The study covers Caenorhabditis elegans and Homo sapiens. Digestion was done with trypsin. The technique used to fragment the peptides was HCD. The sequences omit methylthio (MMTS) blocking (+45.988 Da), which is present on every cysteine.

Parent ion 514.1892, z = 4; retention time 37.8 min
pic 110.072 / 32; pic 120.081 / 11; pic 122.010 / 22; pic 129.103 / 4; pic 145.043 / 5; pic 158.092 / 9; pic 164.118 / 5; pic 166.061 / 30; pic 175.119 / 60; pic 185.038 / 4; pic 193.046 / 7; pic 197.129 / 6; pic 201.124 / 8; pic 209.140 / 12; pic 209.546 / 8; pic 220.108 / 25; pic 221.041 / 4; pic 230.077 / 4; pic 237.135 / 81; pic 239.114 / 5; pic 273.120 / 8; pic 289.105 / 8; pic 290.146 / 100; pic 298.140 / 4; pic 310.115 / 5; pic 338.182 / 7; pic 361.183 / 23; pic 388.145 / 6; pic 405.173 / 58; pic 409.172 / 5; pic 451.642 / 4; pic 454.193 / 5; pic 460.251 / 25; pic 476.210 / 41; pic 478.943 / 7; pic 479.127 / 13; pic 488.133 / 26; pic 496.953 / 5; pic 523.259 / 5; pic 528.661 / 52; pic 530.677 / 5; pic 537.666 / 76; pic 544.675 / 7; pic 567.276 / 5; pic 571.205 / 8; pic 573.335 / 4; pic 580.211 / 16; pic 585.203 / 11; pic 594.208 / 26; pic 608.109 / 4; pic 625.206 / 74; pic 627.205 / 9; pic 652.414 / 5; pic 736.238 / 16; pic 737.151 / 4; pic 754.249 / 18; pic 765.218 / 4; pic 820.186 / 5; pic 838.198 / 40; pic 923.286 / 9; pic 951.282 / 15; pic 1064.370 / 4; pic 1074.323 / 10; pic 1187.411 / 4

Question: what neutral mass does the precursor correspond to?
Computed: 2052.728 Da. Method: (m/z − 1.00728) × 4.

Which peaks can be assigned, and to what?
immonium H (110.072), y1-NH3 (158.092), y1 (175.119), int(CA-CO) (193.046), a2 (209.140), int(CA) (221.041), b2 (237.135), int(HT) (239.114), y2-NH3 (273.120), y2 (290.146), int(HGD) (310.115), b3 (338.182), y3-NH3 (388.145), y3 (405.173), b7++ (451.642), y4 (476.210), b9-H2O++ (528.661), b9++ (537.666), b10-H2O++ (585.203), b10++ (594.208), y5 (625.206), y6-H2O (736.238), y6 (754.249), b6 (765.218), b9 (1074.323), b10 (1187.411)

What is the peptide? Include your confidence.
VHTECCHGDLLECADDR - almost certain, 99%